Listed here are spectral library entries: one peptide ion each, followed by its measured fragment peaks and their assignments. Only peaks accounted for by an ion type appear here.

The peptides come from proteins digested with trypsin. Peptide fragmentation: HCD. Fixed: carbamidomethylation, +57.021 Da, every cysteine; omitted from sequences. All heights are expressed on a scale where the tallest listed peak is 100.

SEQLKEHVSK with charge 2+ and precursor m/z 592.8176
129.102 46 y1-H2O
147.113 20 y1
189.087 33 a2
216.134 23 y2-H2O
217.082 32 b2
234.144 100 y2
345.140 45 b3
426.714 21 b7 2+
458.224 27 b4
470.271 23 y4
475.774 52 y8-H2O 2+
476.268 51 y8-NH3 2+
484.780 32 y8 2+
549.303 19 y9 2+
581.304 20 y5-H2O
583.811 27 parent-H2O 2+
584.307 45 parent-NH3 2+
599.314 41 y5
697.349 19 b6-H2O
715.361 22 b6
727.409 64 y6
822.484 19 y7-H2O
840.492 72 y7
852.420 38 b7
950.543 19 y8-H2O
951.488 63 b8
968.551 32 y8
1038.521 26 b9
Confidence: 0.99

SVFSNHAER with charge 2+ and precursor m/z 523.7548
102.055 1 imm. E
110.071 2 imm. H
120.081 25 imm. F
158.092 2 y1-NH3
159.113 75 a2
175.119 10 y1
187.107 27 b2
207.113 3 int(FS-CO)
235.108 4 int(FS)
256.632 3 y4 2+
304.161 5 y2
313.654 5 y5 2+
334.176 4 b3
348.165 1 y6-H2O 2+
348.656 3 y6-NH3 2+
357.170 13 y6 2+
375.198 10 y3
421.698 6 y7-H2O 2+
422.191 7 y7-NH3 2+
430.704 61 y7 2+
480.238 8 y8 2+
495.230 1 y4-NH3
512.257 14 y4
514.748 4 parent-H2O 2+
515.242 6 parent-NH3 2+
609.273 2 y5-NH3
626.299 19 y5
644.314 2 a6
672.308 1 b6
695.320 2 y6-H2O
696.305 3 y6-NH3
713.331 55 y6
743.347 2 b7
842.389 3 y7-H2O
843.373 8 y7-NH3
860.399 100 y7
872.387 2 b8
Confidence: 0.99

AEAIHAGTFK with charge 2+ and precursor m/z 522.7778
102.055 9 imm. E
110.071 15 imm. H
120.081 11 imm. F
129.102 37 y1-H2O
130.086 33 y1-NH3
147.113 56 y1
173.092 45 a2
201.087 65 b2
272.124 63 b3
294.181 11 y2
322.187 11 int(AIH)
330.677 28 y6 2+
357.213 13 a4
385.207 5 b4
387.219 16 y7 2+
422.737 36 y8 2+
434.239 6 y4-H2O
452.250 22 y4
478.253 18 y9-H2O 2+
487.259 15 y9 2+
593.304 11 b6
642.334 10 y6-H2O
660.346 100 y6
733.362 10 b8-H2O
751.373 8 b8
773.430 30 y7
844.466 66 y8
898.439 8 b9
973.509 7 y9
Confidence: 0.99

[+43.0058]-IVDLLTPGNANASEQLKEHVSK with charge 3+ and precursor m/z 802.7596
157.097 25 b1
256.165 10 b2
269.124 4 int(PGN)
328.187 13 int(VDL)
371.192 51 b3
454.206 4 int(PGNAN)
456.282 6 a4
470.272 6 y4
484.277 31 b4
597.361 9 b5
599.315 5 y5
698.409 5 b6
727.409 5 y6
806.407 8 y15 2+
846.425 12 y16-NH3 2+
854.934 100 y16 2+
896.454 6 y17-H2O 2+
896.949 7 y17-NH3 2+
905.458 44 y17 2+
952.994 4 y18-H2O 2+
953.493 6 y18-NH3 2+
962.000 13 y18 2+
1018.542 4 y19 2+
1076.055 6 y20 2+
1184.626 10 y10
1255.667 9 y11
1369.705 7 y12
1440.742 4 y13
1708.858 7 y16
Confidence: 0.85